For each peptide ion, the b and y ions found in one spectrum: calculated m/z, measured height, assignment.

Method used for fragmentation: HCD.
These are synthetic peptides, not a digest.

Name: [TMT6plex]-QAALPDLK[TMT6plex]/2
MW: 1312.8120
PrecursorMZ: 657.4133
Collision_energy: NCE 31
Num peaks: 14
358.229 39 b(1)
376.276 18 y(1)
429.266 30 b(2)
489.360 85 y(2)
500.303 60 b(3)
604.387 4 y(3)
613.387 84 b(4)
701.440 100 y(4)
710.440 1 b(5)
814.524 19 y(5)
825.467 47 b(6)
885.561 19 y(6)
938.551 6 b(7)
956.598 28 y(7)

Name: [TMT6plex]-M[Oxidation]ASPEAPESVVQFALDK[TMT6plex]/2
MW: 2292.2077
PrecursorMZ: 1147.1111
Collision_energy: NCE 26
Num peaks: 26
376.276 100 y(1)
377.206 17 b(1)
448.243 17 b(2)
491.303 17 y(2)
535.275 64 b(3)
604.387 16 y(3)
675.424 15 y(4)
731.411 2 y(11)++
761.370 23 b(5)
822.492 10 y(5)
832.407 42 b(6)
879.977 7 y(14)++
923.493 2 y(15)++
950.551 13 y(6)
1049.619 9 y(7)
1058.503 7 b(8)
1235.720 7 y(9)
1244.603 4 b(10)
1343.671 5 b(11)
1461.815 24 y(11)
1471.730 2 b(12)
1532.852 8 y(12)
1618.798 2 b(13)
1758.948 10 y(14)
1845.980 4 y(15)
1917.947 4 b(16)

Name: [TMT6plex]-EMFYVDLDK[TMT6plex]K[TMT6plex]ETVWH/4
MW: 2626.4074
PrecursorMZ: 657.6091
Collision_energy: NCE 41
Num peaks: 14
156.077 100 y(1)
342.156 9 y(2)
359.213 23 b(1)
490.253 24 b(2)
637.322 24 b(3)
653.041 1 b(10)+++
693.419 1 y(7)++
696.055 6 b(11)+++
729.737 4 b(12)+++
800.385 10 b(4)
864.988 1 y(10)++
899.453 3 b(5)
1014.480 7 b(6)
1242.591 2 b(8)

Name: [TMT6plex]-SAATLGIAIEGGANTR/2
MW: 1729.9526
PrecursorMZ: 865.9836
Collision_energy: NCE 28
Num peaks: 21
175.119 22 y(1)
317.202 38 b(1)
388.239 44 b(2)
459.276 64 b(3)
560.324 65 b(4)
575.290 87 y(6)
673.408 77 b(5)
704.332 22 y(7)
730.430 47 b(6)
817.416 33 y(8)
843.514 79 b(7)
888.453 77 y(9)
914.551 49 b(8)
1001.537 16 y(10)
1027.635 28 b(9)
1058.559 100 y(11)
1156.677 56 b(10)
1171.643 34 y(12)
1272.691 47 y(13)
1343.728 35 y(14)
1414.765 29 y(15)